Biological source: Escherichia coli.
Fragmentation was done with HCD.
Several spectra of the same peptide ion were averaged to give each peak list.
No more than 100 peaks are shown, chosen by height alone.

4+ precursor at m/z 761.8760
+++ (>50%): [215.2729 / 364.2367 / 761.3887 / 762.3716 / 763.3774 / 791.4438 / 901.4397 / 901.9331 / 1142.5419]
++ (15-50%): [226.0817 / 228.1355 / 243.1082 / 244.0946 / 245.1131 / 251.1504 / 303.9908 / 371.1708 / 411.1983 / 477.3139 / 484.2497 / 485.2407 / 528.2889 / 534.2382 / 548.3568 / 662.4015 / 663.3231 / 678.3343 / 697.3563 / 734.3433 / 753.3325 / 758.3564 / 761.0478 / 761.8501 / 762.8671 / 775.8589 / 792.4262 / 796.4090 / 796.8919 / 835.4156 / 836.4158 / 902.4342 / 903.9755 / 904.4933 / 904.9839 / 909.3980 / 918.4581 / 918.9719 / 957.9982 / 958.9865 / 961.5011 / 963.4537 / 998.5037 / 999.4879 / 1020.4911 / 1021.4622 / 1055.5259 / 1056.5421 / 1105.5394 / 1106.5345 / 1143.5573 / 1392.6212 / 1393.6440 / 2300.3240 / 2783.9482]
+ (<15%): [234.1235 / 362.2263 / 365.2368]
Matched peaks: 697.3563 y6, 901.4397 y8, 998.5037 y9, 1055.5259 y10, 528.2889 y10²⁺, 1142.5419 y11, 1392.6212 y13, 775.8589 y15²⁺, 918.4581 y18²⁺, 251.1504 b2, 364.2367 b3, 477.3139 b4, 548.3568 b5, 662.4015 b6, 791.4438 b7, 909.3980 y18-H2O²⁺, 365.2368 b3 13C, 902.4342 y8 13C, 918.9719 y18²⁺ 13C, 1056.5421 y10 13C, 1143.5573 y11 13C, 1393.6440 y13 13C
Proposed sequence: LHLIANEPGTYDGISASYSGPGFSGMKFK (prob. 99%)
Mods: none
Chemical formula: C138H206N34O42S
Calculated monoisotopic mass: 3043.4750 Da
Explained intensity: 37%
Protein: Cytochrome bo(3) ubiquinol oxidase subunit 2 (cyoA, P0ABJ1)
Taxon: Escherichia coli
Order not fixed by the main ion series: L1-H2, P8-Y11, D12-I14, S15-A16, S17-Y18, G22-F23, S24-K29